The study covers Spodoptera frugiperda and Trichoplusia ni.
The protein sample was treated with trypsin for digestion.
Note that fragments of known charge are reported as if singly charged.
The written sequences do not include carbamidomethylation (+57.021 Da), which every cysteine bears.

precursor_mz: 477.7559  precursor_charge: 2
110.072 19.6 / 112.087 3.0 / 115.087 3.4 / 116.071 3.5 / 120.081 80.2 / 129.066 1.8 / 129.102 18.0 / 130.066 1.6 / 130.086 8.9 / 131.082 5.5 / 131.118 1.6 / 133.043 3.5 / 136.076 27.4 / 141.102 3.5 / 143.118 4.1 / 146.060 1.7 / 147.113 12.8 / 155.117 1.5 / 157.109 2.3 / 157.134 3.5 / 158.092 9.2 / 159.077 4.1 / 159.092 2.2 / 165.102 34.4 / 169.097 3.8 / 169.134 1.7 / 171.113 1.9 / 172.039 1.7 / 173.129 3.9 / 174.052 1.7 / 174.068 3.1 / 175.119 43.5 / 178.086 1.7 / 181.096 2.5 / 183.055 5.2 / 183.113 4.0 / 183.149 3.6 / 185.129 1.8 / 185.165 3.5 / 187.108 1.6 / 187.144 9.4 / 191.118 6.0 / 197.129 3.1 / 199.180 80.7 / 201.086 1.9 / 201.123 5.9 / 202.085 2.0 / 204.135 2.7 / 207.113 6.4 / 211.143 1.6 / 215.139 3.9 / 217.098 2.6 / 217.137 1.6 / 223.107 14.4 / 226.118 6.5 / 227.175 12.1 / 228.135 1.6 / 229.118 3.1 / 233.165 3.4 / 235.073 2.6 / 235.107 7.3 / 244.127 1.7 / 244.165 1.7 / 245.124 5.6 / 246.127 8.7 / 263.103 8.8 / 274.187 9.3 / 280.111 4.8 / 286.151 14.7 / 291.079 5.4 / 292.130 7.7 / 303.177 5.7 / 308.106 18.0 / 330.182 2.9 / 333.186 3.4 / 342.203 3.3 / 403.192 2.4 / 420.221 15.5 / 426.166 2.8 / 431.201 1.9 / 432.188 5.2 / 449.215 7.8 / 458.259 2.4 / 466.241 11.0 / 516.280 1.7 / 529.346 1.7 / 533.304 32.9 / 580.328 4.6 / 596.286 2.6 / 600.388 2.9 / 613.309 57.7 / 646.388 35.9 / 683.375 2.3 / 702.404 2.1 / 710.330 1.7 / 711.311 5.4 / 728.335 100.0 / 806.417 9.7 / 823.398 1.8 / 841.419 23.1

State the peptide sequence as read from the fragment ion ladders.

The precursor, m/z 477.7559 with charge state 2+, has neutral mass 953.497 Da.

y-ion ladder, read starting at the C-terminus, from H2O plus a proton (19.018):
y1 175.119: +156.101 = R
y2 303.177: +128.058 = Q
y3 466.241: +163.064 = Y
y4 613.309: +147.068 = F
y5 728.335: +115.026 = D
y6 841.419: +113.084 = L/I
From: last y ion; to: whole peptide (MH+); difference: 113.09 = L/I

Take a proton (1.007) as the start and read the b series from the N-terminus:
b2 227.175: +226.168 = a mass that would fit L/I + L/I
b3 342.203: +115.028 = D

The match is the peptide IIDFYQR. Its calculated mass is 953.497 Da. The steps do not tell L from I, so the letters chosen there are not shown by the ladders.

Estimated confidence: high
Ion assignments: 175.119 y1; 303.177 y2; 466.241 y3; 613.309 y4; 728.335 y5; 841.419 y6; 227.175 b2; 342.203 b3; 157.109 y1-H2O; 158.092 y1-NH3; 286.151 y2-NH3; 449.215 y3-NH3; 596.286 y4-NH3; 710.330 y5-H2O; 711.311 y5-NH3; 199.180 a2; 201.123 int ID-CO; 229.118 int ID; 235.107 int DF-CO; 263.103 int DF; 292.130 int YQ; 426.166 int DFY; 112.087 immonium R-NH3; 120.081 immonium F; 136.076 immonium Y